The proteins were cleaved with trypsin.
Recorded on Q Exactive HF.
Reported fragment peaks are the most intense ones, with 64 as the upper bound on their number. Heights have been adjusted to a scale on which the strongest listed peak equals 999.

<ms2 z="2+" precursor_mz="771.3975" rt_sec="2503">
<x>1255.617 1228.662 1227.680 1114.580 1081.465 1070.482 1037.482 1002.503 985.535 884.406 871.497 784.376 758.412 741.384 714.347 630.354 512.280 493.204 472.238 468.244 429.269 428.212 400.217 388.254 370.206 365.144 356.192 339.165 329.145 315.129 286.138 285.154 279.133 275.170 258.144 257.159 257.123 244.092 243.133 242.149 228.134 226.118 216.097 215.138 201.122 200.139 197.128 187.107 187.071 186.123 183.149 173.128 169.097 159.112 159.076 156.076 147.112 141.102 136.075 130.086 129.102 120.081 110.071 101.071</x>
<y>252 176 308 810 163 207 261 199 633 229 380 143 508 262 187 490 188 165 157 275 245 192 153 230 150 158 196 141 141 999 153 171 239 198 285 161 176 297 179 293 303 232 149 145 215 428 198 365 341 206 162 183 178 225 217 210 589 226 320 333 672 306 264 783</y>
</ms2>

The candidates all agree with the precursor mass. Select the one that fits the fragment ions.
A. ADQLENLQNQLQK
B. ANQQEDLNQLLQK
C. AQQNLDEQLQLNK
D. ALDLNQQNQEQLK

Option A.

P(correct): 0.99
Fragment assignments:
101.07,imm Q
129.10,y(1)-18
130.09,y(1)-17
147.11,y(1)
159.08,a(2)
187.07,b(2)
257.16,y(2)-18
258.14,y(2)-17
275.17,y(2)
315.13,b(3)
356.19,internal NLQ
370.21,internal QLQ
388.25,y(3)
400.22,a(4)
428.21,b(4)
630.35,y(5)
741.38,y(6)-17
758.41,y(6)
784.38,b(7)
871.50,y(7)
985.54,y(8)
1114.58,y(9)